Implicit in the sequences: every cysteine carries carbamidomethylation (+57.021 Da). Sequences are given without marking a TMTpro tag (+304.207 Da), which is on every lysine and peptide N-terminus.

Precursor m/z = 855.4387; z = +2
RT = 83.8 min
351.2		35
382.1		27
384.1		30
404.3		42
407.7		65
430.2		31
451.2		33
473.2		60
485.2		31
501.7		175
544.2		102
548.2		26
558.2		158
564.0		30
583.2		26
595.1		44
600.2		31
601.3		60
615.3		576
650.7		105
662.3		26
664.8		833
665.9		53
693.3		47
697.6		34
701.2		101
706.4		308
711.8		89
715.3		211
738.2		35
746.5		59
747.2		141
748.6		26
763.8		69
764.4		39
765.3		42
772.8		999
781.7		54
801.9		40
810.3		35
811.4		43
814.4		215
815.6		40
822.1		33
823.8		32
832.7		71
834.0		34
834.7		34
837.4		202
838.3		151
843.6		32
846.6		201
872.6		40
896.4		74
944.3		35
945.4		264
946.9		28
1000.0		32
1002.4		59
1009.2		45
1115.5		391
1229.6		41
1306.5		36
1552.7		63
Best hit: VCHLMGINVTDF - confident, 99%
PTMs: only the fixed ones | Calculated mass: 1708.8601 Da | Mass error: +1.6 ppm | Cleavages seen: 10 of 11 | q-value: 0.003 | Protein match: Myosin-11 (MYH11, P35749) | Position in protein: 381-392 | Termini: one end was not made by the enzyme | Residues the ladder does not order: C2-H3
Matched peaks:
351.2		35 ?
382.1		27 y3
384.1		30 ?
404.3		42 b1
407.7		65 ?
430.2		31 ?
451.2		33 ?
473.2		60 ?
485.2		31 ?
501.7		175 b6^2
544.2		102 ?
548.2		26 ?
558.2		158 b7^2
564.0		30 ?
583.2		26 ?
595.1		44 y5
600.2		31 ?
601.3		60 ?
615.3		576 b8^2
650.7		105 ?
662.3		26 ?
664.8		833 b9^2
665.9		53 ?
693.3		47 ?
697.6		34 ?
701.2		101 b3
706.4		308 b10-H2O^2
711.8		89 ?
715.3		211 b10^2
738.2		35 ?
746.5		59 ?
747.2		141 y7-H2O
748.6		26 ?
763.8		69 ?
764.4		39 ?
765.3		42 y7
772.8		999 b11^2
781.7		54 ?
801.9		40 ?
810.3		35 ?
811.4		43 ?
814.4		215 b4
815.6		40 ?
822.1		33 ?
823.8		32 ?
832.7		71 ?
834.0		34 ?
834.7		34 ?
837.4		202 ?
838.3		151 ?
843.6		32 ?
846.6		201 parent-H2O^2
872.6		40 ?
896.4		74 y8
944.3		35 ?
945.4		264 b5
946.9		28 ?
1000.0		32 ?
1002.4		59 b6
1009.2		45 ?
1115.5		391 b7
1229.6		41 b8
1306.5		36 y11
1552.7		63 ?

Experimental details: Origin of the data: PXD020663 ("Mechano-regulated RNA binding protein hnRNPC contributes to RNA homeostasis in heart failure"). Derived from Homo sapiens. The study asks how extracellular matrix remodelling in heart failure changes the RNA-binding protein hnRNPC, its localisation to the sarcomeric Z-disk, and alternative splicing. The proteomics part uses hnRNPC immunoprecipitation and TMT-labelled quantitative proteomics. The proteins had been digested by trypsin. Instrument and fragmentation method: Orbitrap Fusion Lumos, CID. Fragment tolerance: 0.5 m/z.